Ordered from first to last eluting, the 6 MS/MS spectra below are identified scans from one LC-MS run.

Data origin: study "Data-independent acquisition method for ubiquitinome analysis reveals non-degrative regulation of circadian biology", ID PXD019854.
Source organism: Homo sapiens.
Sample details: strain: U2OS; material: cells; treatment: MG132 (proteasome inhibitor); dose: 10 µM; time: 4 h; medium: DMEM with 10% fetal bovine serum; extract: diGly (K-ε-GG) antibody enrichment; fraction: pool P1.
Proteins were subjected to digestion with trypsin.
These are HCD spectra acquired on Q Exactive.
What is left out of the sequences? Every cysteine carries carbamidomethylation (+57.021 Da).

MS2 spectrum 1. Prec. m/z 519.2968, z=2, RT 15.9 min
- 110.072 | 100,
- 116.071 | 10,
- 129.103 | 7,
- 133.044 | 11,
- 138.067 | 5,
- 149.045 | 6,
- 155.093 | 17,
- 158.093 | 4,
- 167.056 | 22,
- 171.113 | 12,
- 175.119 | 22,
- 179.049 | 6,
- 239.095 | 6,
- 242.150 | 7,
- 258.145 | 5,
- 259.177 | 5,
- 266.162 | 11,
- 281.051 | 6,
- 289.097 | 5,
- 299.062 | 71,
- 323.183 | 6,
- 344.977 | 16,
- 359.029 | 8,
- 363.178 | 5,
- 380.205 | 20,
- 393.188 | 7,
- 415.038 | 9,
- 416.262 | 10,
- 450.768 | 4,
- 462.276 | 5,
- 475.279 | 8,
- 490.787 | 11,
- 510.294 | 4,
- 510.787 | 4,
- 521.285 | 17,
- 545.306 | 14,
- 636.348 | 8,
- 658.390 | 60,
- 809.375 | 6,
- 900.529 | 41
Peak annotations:
ion	m/z
imm H	110.072
y1-NH3	158.093
y1	175.119
internal QL	242.150
b2-NH3	363.178
b2	380.205
y3	416.262
y6 2+	450.768
b3-H2O	475.279
parent-H2O 2+	510.294
parent-NH3 2+	510.787
y4	545.306
y5	658.390
y6	900.529
Proposed peptide: HK(+114.04)LEQLR
Conf.: very strong, 99%

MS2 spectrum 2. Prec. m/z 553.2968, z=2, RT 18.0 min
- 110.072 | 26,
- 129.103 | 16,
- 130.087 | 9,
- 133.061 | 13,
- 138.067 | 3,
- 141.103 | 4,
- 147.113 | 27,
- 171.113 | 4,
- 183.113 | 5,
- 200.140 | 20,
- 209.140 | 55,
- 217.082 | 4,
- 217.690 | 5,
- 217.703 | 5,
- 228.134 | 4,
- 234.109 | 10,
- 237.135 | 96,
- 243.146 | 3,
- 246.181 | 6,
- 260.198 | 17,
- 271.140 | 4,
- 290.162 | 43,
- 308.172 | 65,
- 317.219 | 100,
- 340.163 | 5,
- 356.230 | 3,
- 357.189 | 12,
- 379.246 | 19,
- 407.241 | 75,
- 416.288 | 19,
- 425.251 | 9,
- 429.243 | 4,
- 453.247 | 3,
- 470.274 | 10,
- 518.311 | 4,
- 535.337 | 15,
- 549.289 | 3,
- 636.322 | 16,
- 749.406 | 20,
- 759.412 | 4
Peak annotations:
ion	m/z
y1-H2O	129.103
y1-NH3	130.087
y1	147.113
y2	260.198
b2-NH3	340.163
b2	357.189
b3-NH3	453.247
b3	470.274
y5	549.289
y6	636.322
y7	749.406
Proposed peptide: NK(+114.04)LSSSDLK
Conf.: very strong, 99%

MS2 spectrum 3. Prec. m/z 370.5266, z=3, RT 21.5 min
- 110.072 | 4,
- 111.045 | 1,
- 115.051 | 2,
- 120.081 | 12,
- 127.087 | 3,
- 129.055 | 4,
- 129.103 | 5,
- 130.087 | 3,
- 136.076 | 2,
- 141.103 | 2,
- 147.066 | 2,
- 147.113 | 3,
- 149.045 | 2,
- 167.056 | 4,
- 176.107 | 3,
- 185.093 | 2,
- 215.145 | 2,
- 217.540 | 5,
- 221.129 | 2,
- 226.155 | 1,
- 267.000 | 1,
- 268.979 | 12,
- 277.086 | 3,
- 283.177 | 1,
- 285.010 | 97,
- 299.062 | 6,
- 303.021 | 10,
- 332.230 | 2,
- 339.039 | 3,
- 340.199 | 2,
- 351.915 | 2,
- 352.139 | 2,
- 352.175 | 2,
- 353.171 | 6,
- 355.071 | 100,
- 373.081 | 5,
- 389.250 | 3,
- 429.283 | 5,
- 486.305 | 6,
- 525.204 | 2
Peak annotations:
ion	m/z
imm F	120.081
y1-H2O	129.103
y1-NH3	130.087
y1	147.113
a2	221.129
y2	389.250
y3	486.305
b4	525.204
Proposed peptide: FTM(+15.99)EVPK(+114.04)K
Conf.: strong, 85%

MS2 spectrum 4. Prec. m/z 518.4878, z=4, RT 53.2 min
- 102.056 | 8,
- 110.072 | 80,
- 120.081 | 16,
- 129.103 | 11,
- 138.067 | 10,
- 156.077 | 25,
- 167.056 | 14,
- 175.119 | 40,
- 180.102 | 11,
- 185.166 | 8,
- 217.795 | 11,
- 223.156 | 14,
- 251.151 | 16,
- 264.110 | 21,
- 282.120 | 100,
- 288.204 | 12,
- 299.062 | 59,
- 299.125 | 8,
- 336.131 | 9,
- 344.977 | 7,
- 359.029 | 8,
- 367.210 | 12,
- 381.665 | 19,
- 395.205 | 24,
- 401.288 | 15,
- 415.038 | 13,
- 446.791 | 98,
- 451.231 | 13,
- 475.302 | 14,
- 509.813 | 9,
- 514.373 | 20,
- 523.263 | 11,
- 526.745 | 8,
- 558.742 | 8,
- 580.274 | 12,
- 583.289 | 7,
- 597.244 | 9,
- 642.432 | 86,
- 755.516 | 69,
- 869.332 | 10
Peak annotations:
ion	m/z
a1	102.056
imm H	110.072
imm F	120.081
y1	175.119
b5-H2O 2+	299.125
b3-H2O	336.131
y3	451.231
y7-CH4SO 2+	526.745
y7 2+	558.742
y4	580.274
b5-H2O	597.244
Proposed peptide: ESHFNQVIM(+15.99)M(+15.99)K(+114.04)EFER
Conf.: strong, 90%

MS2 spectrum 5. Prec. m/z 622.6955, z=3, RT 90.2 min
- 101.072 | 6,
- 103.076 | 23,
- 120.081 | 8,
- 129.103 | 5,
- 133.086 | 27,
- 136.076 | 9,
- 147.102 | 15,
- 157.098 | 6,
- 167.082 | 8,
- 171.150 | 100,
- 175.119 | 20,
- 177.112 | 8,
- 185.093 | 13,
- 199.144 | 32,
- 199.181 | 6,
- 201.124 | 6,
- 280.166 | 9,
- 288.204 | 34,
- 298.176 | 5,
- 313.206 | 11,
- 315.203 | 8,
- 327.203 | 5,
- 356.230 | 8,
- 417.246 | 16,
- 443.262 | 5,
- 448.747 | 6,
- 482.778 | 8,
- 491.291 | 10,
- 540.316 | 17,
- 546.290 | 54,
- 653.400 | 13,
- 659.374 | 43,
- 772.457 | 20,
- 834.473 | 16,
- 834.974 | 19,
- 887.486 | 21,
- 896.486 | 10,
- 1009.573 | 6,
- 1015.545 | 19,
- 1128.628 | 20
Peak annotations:
ion	m/z
imm Q	101.072
internal PS-CO	157.098
internal PS-H2O	167.082
a2	171.150
y1	175.119
internal PS	185.093
b2	199.144
internal SL	201.124
internal PSL-H2O	280.166
y2	288.204
internal PSL	298.176
internal LK(+114.04)	356.230
y3	417.246
internal SLK(+114.04)	443.262
internal PSLK(+114.04)	540.316
y4	546.290
internal PSLK(+114.04)L	653.400
y5	659.374
y6	772.457
y13 2+	834.473
y13 2+ 13C	834.974
y7	887.486
y8	1015.545
y9	1128.628
Proposed peptide: VVPSLK(+114.04)LQDLIEEIR
Conf.: very strong, 99%

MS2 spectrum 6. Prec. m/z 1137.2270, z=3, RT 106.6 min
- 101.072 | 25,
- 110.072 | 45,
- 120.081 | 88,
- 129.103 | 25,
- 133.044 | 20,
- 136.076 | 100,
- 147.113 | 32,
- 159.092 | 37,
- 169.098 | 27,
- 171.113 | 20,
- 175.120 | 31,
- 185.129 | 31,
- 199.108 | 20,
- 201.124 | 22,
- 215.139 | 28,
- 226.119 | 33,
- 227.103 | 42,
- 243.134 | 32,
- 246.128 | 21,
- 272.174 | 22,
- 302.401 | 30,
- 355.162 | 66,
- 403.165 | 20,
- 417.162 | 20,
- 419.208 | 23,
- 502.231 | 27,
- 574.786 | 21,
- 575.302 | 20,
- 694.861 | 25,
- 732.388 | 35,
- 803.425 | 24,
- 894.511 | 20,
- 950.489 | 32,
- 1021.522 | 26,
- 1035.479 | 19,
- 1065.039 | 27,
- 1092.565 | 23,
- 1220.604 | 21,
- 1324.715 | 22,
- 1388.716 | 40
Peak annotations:
ion	m/z
imm Q	101.072
imm F	120.081
internal PA	169.098
internal VA	171.113
y1	175.120
internal LA	185.129
a2	199.108
internal VT	201.124
internal PAG	226.119
b2	227.103
y2	272.174
b3	355.162
internal TAED	417.162
y3	419.208
b4	502.231
y13 2+	694.861
y5	732.388
y6	803.425
y7	950.489
y8	1021.522
b9	1035.479
y9	1092.565
y13-CH4SO	1324.715
y13	1388.716
Proposed peptide: PEQFSVAEFLAVTAEDLSSPAGAAAFAAK(+114.04)M(+15.99)PR
Conf.: strong, 90%